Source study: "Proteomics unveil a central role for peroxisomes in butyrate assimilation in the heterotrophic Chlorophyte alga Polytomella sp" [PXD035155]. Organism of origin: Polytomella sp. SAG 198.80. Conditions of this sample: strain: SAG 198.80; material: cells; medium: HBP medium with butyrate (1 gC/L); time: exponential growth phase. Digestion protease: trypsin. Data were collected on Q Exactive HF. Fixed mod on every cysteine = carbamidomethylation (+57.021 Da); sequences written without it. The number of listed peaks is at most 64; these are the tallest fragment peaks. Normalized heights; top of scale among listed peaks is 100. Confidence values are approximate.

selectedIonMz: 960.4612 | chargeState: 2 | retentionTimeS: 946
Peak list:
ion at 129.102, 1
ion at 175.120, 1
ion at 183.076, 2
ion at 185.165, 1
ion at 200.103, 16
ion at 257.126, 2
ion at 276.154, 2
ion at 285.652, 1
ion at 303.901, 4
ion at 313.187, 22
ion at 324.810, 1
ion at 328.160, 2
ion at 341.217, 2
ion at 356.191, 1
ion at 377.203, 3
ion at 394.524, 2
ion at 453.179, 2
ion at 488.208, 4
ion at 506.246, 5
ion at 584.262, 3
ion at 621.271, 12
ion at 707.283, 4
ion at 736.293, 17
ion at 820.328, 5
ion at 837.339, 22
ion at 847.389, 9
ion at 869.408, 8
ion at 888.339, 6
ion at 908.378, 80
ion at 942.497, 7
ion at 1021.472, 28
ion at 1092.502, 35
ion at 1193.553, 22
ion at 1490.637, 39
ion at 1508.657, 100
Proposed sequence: AQLVGGNSTAIATDDETEK
ID confidence: 99%
Modifications: none
Calculated monoisotopic mass: 1918.9120 Da
Precursor error: -2.2 ppm
From protein: DnaJ homolog subfamily C member 2 (PPAR00522_LOCUS4686, A0A7S0USX6)
Protein positions: 384-402
Neutral mass: 1918.908 Da
Order not shown by the fragments: A1-Q2, G5-S8, E18-K19
Ions assigned: y15 1508.657, y8 908.378, y15-H2O 1490.637, y10 1092.502, y9 1021.472, y11 1193.553, b3 313.187, y7 837.339, y6 736.293, b2 200.103, y5 621.271, y7-NH3 820.328, y4 506.246, y3 377.203, int. QLV 341.217, y2 276.154, b2-NH3 183.076, int. VGGN 328.160, y1-H2O 129.102